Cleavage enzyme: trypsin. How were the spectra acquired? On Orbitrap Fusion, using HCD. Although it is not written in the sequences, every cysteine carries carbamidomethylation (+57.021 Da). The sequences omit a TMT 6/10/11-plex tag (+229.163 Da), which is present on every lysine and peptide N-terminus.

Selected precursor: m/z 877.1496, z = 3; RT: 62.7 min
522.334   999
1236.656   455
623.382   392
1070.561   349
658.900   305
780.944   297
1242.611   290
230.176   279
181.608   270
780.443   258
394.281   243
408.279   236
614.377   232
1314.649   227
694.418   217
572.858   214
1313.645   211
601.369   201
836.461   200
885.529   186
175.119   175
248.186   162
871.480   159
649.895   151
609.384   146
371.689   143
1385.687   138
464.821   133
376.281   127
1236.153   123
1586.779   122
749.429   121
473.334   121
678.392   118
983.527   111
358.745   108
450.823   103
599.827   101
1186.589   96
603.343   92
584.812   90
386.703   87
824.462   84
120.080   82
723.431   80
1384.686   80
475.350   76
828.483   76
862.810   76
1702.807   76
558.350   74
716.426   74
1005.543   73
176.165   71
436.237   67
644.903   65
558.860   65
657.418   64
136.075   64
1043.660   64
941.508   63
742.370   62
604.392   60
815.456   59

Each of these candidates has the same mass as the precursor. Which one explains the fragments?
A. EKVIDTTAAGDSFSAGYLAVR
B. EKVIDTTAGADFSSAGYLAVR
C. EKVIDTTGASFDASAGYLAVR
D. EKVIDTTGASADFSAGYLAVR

EKVIDTTAAGDSFSAGYLAVR, labeled A. Matched b and y ions by option: 20 for A, 17 for B, 13 for C and 14 for D.

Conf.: firm
Peak labels: b5²⁺ 522.334, b7²⁺ 623.382, y10 1070.561, b8²⁺ 658.900, b11²⁺ iso1 780.944, y12 1242.611, b11²⁺ 780.443, b3²⁺ 408.279, b7-H2O²⁺ 614.377, y13 iso1 1314.649, b9²⁺ 694.418, b6²⁺ 572.858, y13 1313.645, y8 836.461, y1 175.119, p-NH3³⁺ 871.480, b8-H2O²⁺ 649.895, b4²⁺ 464.821, y16 1586.779, y7 749.429, y6 678.392, y9 983.527, b2²⁺ 358.745, imm(F) 120.080, y14 1384.686, imm(Y) 136.075, b5 1043.660, b12-NH3²⁺ 815.456